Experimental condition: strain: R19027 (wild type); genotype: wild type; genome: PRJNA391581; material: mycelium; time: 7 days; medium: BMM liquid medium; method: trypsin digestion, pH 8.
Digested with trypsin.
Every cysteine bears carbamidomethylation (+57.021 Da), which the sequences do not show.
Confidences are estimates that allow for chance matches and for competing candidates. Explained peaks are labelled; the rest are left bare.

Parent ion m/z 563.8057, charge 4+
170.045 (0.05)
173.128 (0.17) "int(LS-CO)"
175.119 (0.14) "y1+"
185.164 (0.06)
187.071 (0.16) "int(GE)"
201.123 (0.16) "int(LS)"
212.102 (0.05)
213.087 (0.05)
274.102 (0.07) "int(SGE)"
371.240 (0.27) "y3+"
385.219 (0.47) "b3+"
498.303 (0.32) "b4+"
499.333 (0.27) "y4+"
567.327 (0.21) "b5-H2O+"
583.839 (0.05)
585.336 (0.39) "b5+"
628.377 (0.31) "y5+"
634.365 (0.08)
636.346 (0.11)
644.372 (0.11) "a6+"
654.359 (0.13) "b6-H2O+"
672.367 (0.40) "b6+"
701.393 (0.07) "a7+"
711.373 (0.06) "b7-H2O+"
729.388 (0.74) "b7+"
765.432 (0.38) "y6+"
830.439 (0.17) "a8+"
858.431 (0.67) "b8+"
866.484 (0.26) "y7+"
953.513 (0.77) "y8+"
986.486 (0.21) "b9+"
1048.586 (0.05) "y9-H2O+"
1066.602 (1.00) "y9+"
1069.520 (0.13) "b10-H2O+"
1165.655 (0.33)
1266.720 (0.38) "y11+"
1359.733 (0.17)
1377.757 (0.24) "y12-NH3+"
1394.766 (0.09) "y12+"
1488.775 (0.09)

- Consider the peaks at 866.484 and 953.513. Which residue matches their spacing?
  Delta = 87.029; match: serine (S) (residue mass 87.032).

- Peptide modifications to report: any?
  The answer is no.

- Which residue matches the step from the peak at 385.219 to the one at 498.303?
  Measured gap 113.084 versus residue mass 113.084: a match to leucine or isoleucine (L/I).

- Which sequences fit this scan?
  RIDLSSGEQTVLSTHEKPVR
Probability: 0.99

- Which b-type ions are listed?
  b3, b4, b5, b6, b7, b8 and b9.

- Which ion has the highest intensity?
  m/z 1066.602: y9+, the last 9 residues (LSTHEKPVR), charge 1+.

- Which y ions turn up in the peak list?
  y1, y3, y4, y5, y6, y7, y8, y9, y11 and y12.